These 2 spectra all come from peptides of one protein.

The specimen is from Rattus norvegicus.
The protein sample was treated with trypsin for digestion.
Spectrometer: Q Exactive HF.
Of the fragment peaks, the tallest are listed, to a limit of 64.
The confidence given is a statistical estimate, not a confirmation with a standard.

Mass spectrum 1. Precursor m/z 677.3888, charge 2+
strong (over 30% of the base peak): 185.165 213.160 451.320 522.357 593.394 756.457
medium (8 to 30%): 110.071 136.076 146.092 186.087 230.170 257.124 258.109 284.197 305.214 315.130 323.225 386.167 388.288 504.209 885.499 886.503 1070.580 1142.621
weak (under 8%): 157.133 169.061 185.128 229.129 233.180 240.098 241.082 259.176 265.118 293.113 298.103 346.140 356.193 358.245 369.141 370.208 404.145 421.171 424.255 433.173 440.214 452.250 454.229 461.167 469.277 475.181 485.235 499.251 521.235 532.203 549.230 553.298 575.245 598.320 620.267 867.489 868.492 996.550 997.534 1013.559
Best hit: VLAGQEYAAK(tmtpro)
Reliability: firm, 99%
Annotation:
m/z 593.394: y3
m/z 522.357: y2
m/z 756.457: y4
m/z 451.320: y1
m/z 185.165: a2
m/z 213.160: b2
m/z 257.124: int. AGQ
m/z 885.499: y5
m/z 186.087: int. GQ
m/z 1070.580: y7
m/z 315.130: int. GQE
m/z 386.167: int. AGQE
m/z 136.076: Y immonium
m/z 258.109: int. QE
m/z 305.214: intact tag
m/z 284.197: b3
m/z 370.208: int. LAGQ
m/z 185.128: int. LA
m/z 867.489: y5-18
m/z 1013.559: y6
m/z 598.320: b6
m/z 421.171: int. QEY
m/z 293.113: int. EY
m/z 265.118: int. EY-28
m/z 452.250: b5-17
m/z 469.277: b5
m/z 240.098: int. QE-18
m/z 157.133: int. LA-28

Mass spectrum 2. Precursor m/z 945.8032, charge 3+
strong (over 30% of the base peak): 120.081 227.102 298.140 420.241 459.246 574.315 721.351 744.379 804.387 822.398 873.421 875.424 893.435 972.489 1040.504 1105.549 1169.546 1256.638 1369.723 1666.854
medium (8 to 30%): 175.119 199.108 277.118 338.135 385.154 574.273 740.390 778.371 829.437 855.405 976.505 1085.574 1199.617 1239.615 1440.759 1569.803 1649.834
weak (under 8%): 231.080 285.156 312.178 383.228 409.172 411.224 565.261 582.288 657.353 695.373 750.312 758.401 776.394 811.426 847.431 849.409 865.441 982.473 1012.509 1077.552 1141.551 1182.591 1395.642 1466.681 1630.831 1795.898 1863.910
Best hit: (tmtpro)-DPGM(ox)TAFEPEALGNLVEGLDFHR
Reliability: good, 95%
Runners-up: (tmtpro)-DP(ox)GMTAFEPEALGNLVEGLDFHR (speculative, 5%)
Too few site-determining ions to place the modification firmly.
Annotation for the leading candidate:
m/z 1256.638: y11
m/z 1169.546: b8
m/z 1666.854: y15
m/z 420.241: b1
m/z 873.421: y7
m/z 893.435: b6
m/z 804.387: b5-18
m/z 972.489: y8
m/z 721.351: b4
m/z 744.379: y6
m/z 822.398: b5
m/z 875.424: b6-18
m/z 298.140: int. PEA
m/z 459.246: y3
m/z 120.081: F immonium
m/z 1040.504: b7
m/z 574.315: b3
m/z 1369.723: y12
m/z 1105.549: b8-64
m/z 227.102: int. EP
m/z 1085.574: y9
m/z 1199.617: y10
m/z 1440.759: y13
m/z 175.119: y1
m/z 829.437: b6-64
m/z 976.505: b7-64
m/z 277.118: int. FE
m/z 574.273: y4
m/z 199.108: int. EP-28
m/z 1239.615: y11-17
m/z 855.405: y7-18
m/z 1569.803: y14
m/z 1649.834: y15-17
m/z 285.156: int. LGN
m/z 312.178: y2
m/z 657.353: b4-64
m/z 411.224: int. PEAL
m/z 1141.551: a8
m/z 1795.898: y16
m/z 582.288: int. PEALGN
m/z 758.401: b5-64
m/z 1012.509: a7
m/z 1466.681: b11
m/z 1395.642: b10
m/z 776.394: y14-18^2
m/z 1182.591: y10-17
m/z 865.441: a6
m/z 1863.910: b15

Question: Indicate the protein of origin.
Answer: Calcium/calmodulin-dependent protein kinase type II subunit alpha (Camk2a, P11275).

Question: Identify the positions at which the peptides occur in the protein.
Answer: VLAGQEYAAK (33-42), DPGMTAFEPEALGNLVEGLDFHR (374-396).

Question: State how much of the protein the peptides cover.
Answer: 7% of the protein: 33 of 478 residues.